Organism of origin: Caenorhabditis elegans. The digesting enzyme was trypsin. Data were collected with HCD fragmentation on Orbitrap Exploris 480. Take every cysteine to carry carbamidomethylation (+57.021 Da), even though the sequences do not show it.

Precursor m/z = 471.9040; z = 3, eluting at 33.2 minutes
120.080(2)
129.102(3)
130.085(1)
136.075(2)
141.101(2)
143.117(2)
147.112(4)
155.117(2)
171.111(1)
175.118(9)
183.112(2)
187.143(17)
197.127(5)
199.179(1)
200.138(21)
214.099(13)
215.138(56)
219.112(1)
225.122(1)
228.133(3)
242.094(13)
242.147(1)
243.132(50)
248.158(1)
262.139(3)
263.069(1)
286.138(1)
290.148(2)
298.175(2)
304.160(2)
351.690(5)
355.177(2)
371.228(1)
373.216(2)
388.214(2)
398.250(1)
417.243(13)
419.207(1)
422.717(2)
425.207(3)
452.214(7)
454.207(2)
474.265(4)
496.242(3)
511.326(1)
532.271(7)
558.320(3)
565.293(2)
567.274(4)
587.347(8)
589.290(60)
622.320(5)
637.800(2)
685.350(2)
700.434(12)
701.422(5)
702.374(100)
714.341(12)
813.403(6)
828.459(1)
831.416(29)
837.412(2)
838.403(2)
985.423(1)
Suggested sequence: TLTIM[Oxidation]DTGIGM[Oxidation]TK
Probability: 0.99
PTMs: oxidation on M5 and oxidation on M11
Calculated monoisotopic mass: 1412.6891 Da
Precursor error: +0.8 ppm
Share of listed intensity explained: 20%
Backbone bonds with an ion: 7 of 12
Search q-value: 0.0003
Protein: Heat shock protein 90 (hsp-90, Q18688)
Neutral mass: 1412.690 Da
Fragment matches:
120.080(2) (none)
129.102(3) (y1-H2O)
130.085(1) (y1-NH3)
136.075(2) (none)
141.101(2) (none)
143.117(2) (none)
147.112(4) (y1)
155.117(2) (none)
171.111(1) (none)
175.118(9) (none)
183.112(2) (none)
187.143(17) (a2)
197.127(5) (b2-H2O)
199.179(1) (none)
200.138(21) (none)
214.099(13) (none)
215.138(56) (b2)
219.112(1) (none)
225.122(1) (none)
228.133(3) (none)
242.094(13) (none)
242.147(1) (none)
243.132(50) (none)
248.158(1) (y2)
262.139(3) (none)
263.069(1) (none)
286.138(1) (none)
290.148(2) (none)
298.175(2) (b3-H2O)
304.160(2) (none)
351.690(5) (none)
355.177(2) (none)
371.228(1) (none)
373.216(2) (none)
388.214(2) (y4-CH4SO)
398.250(1) (none)
417.243(13) (none)
419.207(1) (none)
422.717(2) (none)
425.207(3) (none)
452.214(7) (y4)
454.207(2) (none)
474.265(4) (none)
496.242(3) (none)
511.326(1) (none)
532.271(7) (none)
558.320(3) (y6-CH4SO)
565.293(2) (y5)
567.274(4) (none)
587.347(8) (none)
589.290(60) (none)
622.320(5) (y6)
637.800(2) (none)
685.350(2) (none)
700.434(12) (none)
701.422(5) (none)
702.374(100) (none)
714.341(12) (none)
813.403(6) (none)
828.459(1) (none)
831.416(29) (none)
837.412(2) (none)
838.403(2) (none)
985.423(1) (y9)